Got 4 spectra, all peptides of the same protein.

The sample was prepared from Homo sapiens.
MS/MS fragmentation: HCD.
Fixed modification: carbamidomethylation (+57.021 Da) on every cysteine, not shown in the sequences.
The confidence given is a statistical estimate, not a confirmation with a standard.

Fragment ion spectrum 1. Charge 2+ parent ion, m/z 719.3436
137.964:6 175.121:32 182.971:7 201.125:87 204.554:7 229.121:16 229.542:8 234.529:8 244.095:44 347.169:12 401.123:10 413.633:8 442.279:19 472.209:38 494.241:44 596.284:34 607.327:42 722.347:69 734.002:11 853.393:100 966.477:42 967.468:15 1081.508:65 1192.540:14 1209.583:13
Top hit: DIQDLMDIFGDR (very strong)
Fragment assignments: 175.12 is y(1); 347.17 is y(3); 494.24 is y(4); 607.33 is y(5); 722.35 is y(6); 853.39 is y(7); 966.48 is y(8); 1081.51 is y(9); 229.12 is b(2); 472.21 is b(4); 1192.54 is y(10)-NH3; 596.28 is y(10)-H2O^2+; 201.13 is a(2); 244.10 is internal QD

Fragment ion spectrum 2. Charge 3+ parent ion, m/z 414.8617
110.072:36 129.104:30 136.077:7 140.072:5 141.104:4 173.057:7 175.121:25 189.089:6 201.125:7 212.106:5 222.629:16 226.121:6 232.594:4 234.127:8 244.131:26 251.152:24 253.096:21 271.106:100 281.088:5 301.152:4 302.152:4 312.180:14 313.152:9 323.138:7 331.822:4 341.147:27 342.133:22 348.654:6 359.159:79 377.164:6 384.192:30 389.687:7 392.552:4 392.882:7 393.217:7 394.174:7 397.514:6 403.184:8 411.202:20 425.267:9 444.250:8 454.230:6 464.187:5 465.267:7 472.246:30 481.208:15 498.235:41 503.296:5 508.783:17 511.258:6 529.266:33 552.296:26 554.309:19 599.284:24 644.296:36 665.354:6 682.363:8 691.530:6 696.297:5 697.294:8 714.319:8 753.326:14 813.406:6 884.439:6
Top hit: KDDLGDTNLHD (very strong)
Fragment assignments: 271.11 is y(2); 384.19 is y(3); 498.24 is y(4); 599.28 is y(5); 714.32 is y(6); 244.13 is b(2); 359.16 is b(3); 472.25 is b(4); 529.27 is b(5); 644.30 is b(6); 253.10 is y(2)-H2O; 481.21 is y(4)-NH3; 696.30 is y(6)-H2O; 348.65 is y(6)-H2O^2+; 753.33 is y(7)-H2O; 377.16 is y(7)-H2O^2+; 226.12 is b(2)-H2O; 341.15 is b(3)-H2O; 342.13 is b(3)-NH3; 454.23 is b(4)-H2O; 511.26 is b(5)-H2O; 444.25 is a(4); 173.06 is internal GD; 251.15 is internal LH; 110.07 is Imm-H

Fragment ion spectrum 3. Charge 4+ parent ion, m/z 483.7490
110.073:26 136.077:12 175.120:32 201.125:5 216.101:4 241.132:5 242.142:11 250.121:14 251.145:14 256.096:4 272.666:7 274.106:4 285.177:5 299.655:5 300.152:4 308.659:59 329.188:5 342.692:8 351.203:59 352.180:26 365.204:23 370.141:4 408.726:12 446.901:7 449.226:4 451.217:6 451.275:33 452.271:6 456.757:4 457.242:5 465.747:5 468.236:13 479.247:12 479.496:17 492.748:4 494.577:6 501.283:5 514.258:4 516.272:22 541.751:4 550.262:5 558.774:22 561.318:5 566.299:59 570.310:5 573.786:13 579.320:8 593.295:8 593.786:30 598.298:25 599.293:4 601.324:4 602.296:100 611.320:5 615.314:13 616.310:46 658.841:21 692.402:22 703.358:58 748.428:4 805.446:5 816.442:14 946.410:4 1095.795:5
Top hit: TRKDDLGDTNLHDYLR (very strong)
Fragment assignments: 175.12 is y(1); 451.28 is y(3); 566.30 is y(4); 703.36 is y(5); 352.18 is y(5)^2+; 816.44 is y(6); 408.73 is y(6)^2+; 465.75 is y(7)^2+; 516.27 is y(8)^2+; 573.79 is y(9)^2+; 602.30 is y(10)^2+; 658.84 is y(11)^2+; 501.28 is b(4); 251.15 is b(4)^2+; 616.31 is b(5); 308.66 is b(5)^2+; 365.20 is b(6)^2+; 558.77 is b(10)^2+; 615.31 is b(11)^2+; 494.58 is b(13)^3+; 593.30 is y(10)-H2O^2+; 593.79 is y(10)-NH3^2+; 241.13 is b(2)-NH3; 242.14 is b(4)-H2O^2+; 598.30 is b(5)-H2O; 299.66 is b(5)-H2O^2+; 492.75 is b(9)-H2O^2+; 550.26 is b(10)-NH3^2+; 479.25 is precursor-H2O^4+; 479.50 is precursor-NH3^4+; 216.10 is internal TN; 256.10 is internal GDT-H2O; 274.11 is internal GDT; 110.07 is Imm-H; 136.08 is Imm-Y

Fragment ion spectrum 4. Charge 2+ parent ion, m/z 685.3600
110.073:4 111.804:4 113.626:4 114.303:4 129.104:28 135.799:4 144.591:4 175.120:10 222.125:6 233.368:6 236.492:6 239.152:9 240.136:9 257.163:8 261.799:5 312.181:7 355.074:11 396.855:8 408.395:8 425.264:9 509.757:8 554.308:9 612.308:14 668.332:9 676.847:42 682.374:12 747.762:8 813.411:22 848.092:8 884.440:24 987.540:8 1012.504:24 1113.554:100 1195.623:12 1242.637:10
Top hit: KQTQAMQELHR (very strong)
Fragment assignments: 175.12 is y(1); 312.18 is y(2); 425.26 is y(3); 554.31 is y(4); 682.37 is y(5); 813.41 is y(6); 884.44 is y(7); 1012.50 is y(8); 1113.55 is y(9); 257.16 is b(2); 612.31 is y(10)-H2O^2+; 239.15 is b(2)-H2O; 240.14 is b(2)-NH3; 676.85 is precursor-NH3^2+; 110.07 is Imm-H

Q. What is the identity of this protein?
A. GTPase IMAP family member 4 (GIMAP4, Q9NUV9).

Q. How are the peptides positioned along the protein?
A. TRKDDLGDTNLHDYLR (154-169), KDDLGDTNLHD (156-166), DIQDLMDIFGDR (174-185), KQTQAMQELHR (235-245).

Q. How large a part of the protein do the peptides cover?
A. Covered residues: 39/329 (12%).